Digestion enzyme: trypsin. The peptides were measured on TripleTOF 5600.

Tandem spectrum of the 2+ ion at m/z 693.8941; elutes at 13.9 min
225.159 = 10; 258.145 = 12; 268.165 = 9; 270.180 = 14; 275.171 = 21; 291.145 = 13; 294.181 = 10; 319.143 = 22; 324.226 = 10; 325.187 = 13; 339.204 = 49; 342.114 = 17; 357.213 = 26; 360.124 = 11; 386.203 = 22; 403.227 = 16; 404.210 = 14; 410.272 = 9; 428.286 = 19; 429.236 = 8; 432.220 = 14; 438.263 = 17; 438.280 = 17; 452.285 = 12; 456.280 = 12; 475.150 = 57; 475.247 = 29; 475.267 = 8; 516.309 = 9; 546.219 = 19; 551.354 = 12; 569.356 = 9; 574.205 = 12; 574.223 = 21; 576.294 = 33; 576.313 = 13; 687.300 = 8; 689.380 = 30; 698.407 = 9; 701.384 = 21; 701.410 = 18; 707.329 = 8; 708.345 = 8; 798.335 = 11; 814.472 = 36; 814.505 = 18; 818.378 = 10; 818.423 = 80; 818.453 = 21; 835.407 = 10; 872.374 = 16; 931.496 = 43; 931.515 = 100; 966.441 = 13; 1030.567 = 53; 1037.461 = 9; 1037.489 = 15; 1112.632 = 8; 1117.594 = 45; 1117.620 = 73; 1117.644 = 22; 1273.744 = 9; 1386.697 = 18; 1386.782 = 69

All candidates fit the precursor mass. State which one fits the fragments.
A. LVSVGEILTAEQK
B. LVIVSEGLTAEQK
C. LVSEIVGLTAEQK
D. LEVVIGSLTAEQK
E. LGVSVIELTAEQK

E
Ion matches (b and y): 9 for A, 7 for B, 8 for C, 7 for D and 15 for E.

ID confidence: 0.99
Ion assignments:
258.145 y2-17
270.180 b3
275.171 y2
339.204 b4-18
357.213 b4
386.203 y3-18
404.210 y3
428.286 a5
429.236 int SVIE
438.263 b5-18
456.280 b5
475.247 y4
551.354 b6-18
569.356 b6
576.294 y5
689.380 y6
698.407 b7
818.423 y7
931.515 y8
1030.567 y9
1112.632 b11
1117.620 y10
1386.782 precursor